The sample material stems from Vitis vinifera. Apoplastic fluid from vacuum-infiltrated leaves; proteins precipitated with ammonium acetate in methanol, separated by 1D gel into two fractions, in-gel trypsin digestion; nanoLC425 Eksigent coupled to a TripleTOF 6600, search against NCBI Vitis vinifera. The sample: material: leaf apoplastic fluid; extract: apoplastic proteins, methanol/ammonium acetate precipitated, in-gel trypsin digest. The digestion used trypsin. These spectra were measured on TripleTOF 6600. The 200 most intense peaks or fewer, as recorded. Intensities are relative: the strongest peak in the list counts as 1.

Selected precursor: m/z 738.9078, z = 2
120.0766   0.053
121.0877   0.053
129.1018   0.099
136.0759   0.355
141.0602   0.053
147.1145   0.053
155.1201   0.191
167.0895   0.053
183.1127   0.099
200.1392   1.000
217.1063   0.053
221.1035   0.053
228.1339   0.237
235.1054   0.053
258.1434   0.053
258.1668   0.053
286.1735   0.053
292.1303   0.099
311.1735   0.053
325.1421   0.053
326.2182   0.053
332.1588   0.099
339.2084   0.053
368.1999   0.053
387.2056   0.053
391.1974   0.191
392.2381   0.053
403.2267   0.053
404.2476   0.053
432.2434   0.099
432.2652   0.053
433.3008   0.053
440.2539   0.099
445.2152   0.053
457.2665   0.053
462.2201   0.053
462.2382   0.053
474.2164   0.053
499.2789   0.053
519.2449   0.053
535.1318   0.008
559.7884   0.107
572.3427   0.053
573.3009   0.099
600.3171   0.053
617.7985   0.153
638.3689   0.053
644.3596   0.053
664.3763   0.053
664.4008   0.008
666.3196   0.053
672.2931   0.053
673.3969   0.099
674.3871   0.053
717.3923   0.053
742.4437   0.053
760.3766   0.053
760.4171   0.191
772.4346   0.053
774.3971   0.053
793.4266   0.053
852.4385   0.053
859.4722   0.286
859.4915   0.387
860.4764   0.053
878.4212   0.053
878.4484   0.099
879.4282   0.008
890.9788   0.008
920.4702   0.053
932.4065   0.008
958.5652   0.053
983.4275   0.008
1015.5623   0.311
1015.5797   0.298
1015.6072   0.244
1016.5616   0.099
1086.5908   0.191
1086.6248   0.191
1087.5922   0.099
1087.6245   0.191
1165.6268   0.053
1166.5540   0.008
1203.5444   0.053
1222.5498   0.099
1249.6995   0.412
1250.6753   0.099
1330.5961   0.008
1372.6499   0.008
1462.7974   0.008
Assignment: NLYAGVVSLQGVEK (near certain, 99%)
Modified residues: none
Chemical formula: C66H109N17O21
Precursor error: +1.8 ppm
Intensity explained: 49%
Cleavages seen: 9 of 13
Observed mass: 1475.801 Da
Peak labels: a2 (200.1392) | y12 (1249.6995) | y8 (859.4915) | imm Y (136.0759) | y10 (1015.5797) | b2 (228.1339) | b3 (391.1974) | y7 (760.4171) | y11 (1086.6248) | y11 M+1 (1087.6245) | y1-H2O (129.1018) | internal YAG (292.1303) | y4 (432.2434) | y6 (673.3969) | y1 (147.1145) | internal YA (235.1054) | y2-H2O (258.1434) | internal VVS (286.1735) | b4-NH3 (445.2152) | b4 (462.2382) | y10-H2O^2 (499.2789) | b5 (519.2449) | b6-H2O (600.3171) | b7 (717.3923) | y9 (958.5652)